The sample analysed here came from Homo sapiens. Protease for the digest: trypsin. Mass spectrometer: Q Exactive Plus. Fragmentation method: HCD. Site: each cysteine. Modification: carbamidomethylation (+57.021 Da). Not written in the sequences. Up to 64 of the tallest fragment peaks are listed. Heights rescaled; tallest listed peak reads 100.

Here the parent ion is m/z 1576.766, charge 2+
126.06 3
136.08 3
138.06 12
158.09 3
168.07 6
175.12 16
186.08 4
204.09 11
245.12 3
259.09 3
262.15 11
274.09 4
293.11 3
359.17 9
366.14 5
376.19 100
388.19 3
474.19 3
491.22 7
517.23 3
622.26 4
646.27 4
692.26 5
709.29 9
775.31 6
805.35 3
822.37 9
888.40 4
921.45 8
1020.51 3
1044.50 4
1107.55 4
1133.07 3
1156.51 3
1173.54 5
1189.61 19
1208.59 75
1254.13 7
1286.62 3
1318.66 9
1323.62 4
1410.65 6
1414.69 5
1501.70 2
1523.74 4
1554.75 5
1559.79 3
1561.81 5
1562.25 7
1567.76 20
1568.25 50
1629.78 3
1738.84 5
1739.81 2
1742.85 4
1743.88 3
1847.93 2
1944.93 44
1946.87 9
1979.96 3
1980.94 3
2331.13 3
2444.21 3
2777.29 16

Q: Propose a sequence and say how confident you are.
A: {"[-17.0265]-QLYEEEIRELQSQISDTSVVLSMDNSR": 0.99}

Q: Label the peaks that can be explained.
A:
136.08,imm. Y
158.09,y(1)-NH3
175.12,y(1)
245.12,y(2)-NH3
259.09,int(EE)
262.15,y(2)
293.11,int(YE)
359.17,y(3)-NH3
376.19,y(3)
388.19,b(3)
474.19,y(4)-NH3
491.22,y(4)
517.23,b(4)
622.26,y(5)
646.27,b(5)
692.26,y(6)-NH3
709.29,y(6)
775.31,b(6)
805.35,y(7)-NH3
822.37,y(7)
888.40,b(7)
921.45,y(8)
1020.51,y(9)
1044.50,b(8)
1107.55,y(10)
1133.07,y(20) 2+
1156.51,b(9)-NH3
1173.54,b(9)
1189.61,y(21) 2+
1208.59,y(11)
1254.13,y(22) 2+
1286.62,b(10)
1318.66,y(23) 2+
1323.62,y(12)
1410.65,y(13)
1414.69,b(11)
1501.70,b(12)
1523.74,y(14)
1567.76,parent-H2O 2+
1568.25,parent-NH3 2+
1629.78,b(13)
1738.84,y(16)
1742.85,b(14)
1944.93,b(16)
1979.96,y(18)
2331.13,b(20)
2444.21,b(21)
2777.29,b(24)

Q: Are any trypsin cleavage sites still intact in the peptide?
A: 1, namely after R8.

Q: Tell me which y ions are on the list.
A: y1, y2, y3, y4, y5, y6, y7, y8, y9, y10, y11, y12, y13, y14, y16, y18, y20, y21, y22 and y23.

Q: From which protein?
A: Keratin, type II cytoskeletal 8 (KRT8, P05787), residues 226 to 252.